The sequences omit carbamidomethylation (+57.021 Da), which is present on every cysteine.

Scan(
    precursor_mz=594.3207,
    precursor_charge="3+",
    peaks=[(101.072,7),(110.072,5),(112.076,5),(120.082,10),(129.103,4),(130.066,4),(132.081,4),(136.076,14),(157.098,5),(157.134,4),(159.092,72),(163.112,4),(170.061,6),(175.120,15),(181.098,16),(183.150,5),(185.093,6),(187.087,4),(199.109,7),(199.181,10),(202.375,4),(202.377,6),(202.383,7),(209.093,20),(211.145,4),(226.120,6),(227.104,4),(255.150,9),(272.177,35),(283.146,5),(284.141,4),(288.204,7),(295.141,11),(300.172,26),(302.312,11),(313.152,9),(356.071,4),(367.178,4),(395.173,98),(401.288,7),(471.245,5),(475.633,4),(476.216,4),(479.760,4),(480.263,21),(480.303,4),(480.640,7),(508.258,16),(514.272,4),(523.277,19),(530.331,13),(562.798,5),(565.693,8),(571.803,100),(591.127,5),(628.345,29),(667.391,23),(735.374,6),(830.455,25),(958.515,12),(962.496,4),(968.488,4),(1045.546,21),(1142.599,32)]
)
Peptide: EPWLLPSQYHEIIR [very strong, 99%]
Modified residues: none; Formula: C84H125N21O22; Monoisotopic mass: 1779.9308 Da; Matched intensity: 78%; Cleavages seen: 11 of 13; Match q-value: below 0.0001; Organism: Bos taurus; Measured neutral mass: 1779.940 Da
Annotated peaks: 175.120 (y1), 288.204 (y2), 401.288 (y3), 530.331 (y4), 667.391 (y5), 830.455 (y6), 958.515 (y7), 479.760 (y7(2+)), 1045.546 (y8), 523.277 (y8(2+)), 1142.599 (y9), 571.803 (y9(2+)), 628.345 (y10(2+)), 227.104 (b2), 471.245 (y7-NH3(2+)), 514.272 (y8-H2O(2+)), 562.798 (y9-H2O(2+)), 209.093 (b2-H2O), 395.173 (b3-H2O), 508.258 (b4-H2O), 199.109 (a2), 157.098 (int. PS-CO), 183.150 (int. LP-CO), 185.093 (int. PS), 211.145 (int. LP), 272.177 (int. WL-CO), 284.141 (int. PW), 295.141 (int. PSQ-H2O), 300.172 (int. WL), 313.152 (int. PSQ), 476.216 (int. PSQY), 101.072 (imm(Q)), 110.072 (imm(H)), 136.076 (imm(Y)), 159.092 (imm(W))

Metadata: The specimen is from Bos taurus. The peptides come from proteins digested with trypsin. Tandem mass spectra were obtained on Q Exactive.